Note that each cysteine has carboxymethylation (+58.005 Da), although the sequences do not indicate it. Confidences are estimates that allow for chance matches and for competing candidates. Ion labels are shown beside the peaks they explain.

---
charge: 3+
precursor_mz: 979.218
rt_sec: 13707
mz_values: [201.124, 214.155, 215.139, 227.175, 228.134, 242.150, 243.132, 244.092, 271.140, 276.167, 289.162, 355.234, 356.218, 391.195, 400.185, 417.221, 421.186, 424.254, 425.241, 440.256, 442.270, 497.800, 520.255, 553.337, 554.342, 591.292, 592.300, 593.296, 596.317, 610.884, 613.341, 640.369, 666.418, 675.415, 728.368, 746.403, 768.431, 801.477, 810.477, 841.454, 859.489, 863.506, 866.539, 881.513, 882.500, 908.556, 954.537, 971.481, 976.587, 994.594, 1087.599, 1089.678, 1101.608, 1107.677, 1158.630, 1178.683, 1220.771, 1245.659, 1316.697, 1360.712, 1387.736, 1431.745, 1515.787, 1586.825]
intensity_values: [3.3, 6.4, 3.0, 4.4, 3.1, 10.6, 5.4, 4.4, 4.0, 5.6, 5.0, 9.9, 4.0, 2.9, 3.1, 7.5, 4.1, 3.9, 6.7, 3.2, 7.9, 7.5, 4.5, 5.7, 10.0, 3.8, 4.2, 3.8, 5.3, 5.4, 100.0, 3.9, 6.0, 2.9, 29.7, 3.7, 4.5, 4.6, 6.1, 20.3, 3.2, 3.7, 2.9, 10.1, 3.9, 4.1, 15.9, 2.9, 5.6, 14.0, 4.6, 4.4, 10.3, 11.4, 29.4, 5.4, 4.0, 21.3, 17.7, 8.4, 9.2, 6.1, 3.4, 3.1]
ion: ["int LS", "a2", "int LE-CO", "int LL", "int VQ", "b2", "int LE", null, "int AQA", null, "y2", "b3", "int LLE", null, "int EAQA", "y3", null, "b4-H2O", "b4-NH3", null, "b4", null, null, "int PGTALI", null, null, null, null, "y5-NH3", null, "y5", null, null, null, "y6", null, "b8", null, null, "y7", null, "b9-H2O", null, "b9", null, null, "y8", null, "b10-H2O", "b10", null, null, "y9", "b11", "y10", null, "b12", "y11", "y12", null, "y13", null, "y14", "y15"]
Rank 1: QLLSPGTALILLEAQAASGFLLDPVQNR
Certainty: very strong
Calculated mass: 2934.6179 Da
Explained intensity: 76%
Species: Callithrix jacchus
Precursor neutral mass: 2934.632 Da
Residues the ladder does not order: Q1-L2, P5-A8, P24-V25, N27-R28

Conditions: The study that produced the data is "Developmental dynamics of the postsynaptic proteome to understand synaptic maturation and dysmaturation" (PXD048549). The study's record names Callithrix jacchus and Mus musculus. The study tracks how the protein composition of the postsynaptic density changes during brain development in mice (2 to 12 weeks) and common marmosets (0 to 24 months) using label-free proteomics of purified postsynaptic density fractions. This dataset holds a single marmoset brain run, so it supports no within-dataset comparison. Experimental condition: health: normal; time: adult; extract: postsynaptic density fraction. Digestion of the proteins employed trypsin. Fragmentation: HCD; instrument: Q Exactive HF-X.